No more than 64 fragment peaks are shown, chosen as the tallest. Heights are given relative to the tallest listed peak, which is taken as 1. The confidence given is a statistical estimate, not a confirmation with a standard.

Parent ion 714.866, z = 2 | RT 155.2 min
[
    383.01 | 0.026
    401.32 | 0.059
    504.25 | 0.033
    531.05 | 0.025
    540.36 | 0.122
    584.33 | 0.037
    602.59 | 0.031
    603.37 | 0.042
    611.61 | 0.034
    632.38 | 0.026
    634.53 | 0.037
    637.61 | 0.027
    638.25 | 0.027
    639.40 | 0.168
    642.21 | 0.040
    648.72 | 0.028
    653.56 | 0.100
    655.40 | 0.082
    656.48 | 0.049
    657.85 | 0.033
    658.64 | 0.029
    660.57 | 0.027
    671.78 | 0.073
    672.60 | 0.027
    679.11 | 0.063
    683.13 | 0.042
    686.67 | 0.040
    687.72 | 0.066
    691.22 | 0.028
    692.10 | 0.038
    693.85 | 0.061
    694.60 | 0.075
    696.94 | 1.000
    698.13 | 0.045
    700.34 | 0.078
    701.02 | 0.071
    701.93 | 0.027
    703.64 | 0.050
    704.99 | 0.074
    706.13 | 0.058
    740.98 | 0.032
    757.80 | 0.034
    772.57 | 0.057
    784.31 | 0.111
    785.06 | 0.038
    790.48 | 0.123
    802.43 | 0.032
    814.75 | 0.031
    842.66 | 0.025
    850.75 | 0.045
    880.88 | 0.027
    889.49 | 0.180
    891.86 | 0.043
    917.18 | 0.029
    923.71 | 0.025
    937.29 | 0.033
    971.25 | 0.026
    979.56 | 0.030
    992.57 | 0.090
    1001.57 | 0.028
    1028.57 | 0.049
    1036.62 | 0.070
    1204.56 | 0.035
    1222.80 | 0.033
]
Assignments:
  401.32 b4
  540.36 y5
  639.40 y6
  790.48 b7
  802.43 y7
  889.49 b8
  1028.57 y9
  1036.62 b9
  1222.80 b11
Sequence: ISLSPEYVFSVST, probability 99%
Modified residues: none | Monoisotopic mass: 1427.7184 Da | Intensity explained: 20% | Bonds covered: 6 of 12 | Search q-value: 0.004 | Observed mass: 1427.717 Da | Cleavage: one end was not made by the enzyme | Residues whose order the peaks leave open: I1-S4, P5-E6, S10-V11, S12-T13

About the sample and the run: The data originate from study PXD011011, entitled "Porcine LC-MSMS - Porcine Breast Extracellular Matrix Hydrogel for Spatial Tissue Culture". The origin of the sample is Sus scrofa domesticus. Conditions of this sample: material: decellularized breast fatty tissue extracellular matrix. Enzyme: trypsin. The experiment used LTQ Orbitrap Elite as its mass spectrometer. The fragment scans are low resolution (about ±0.5 m/z).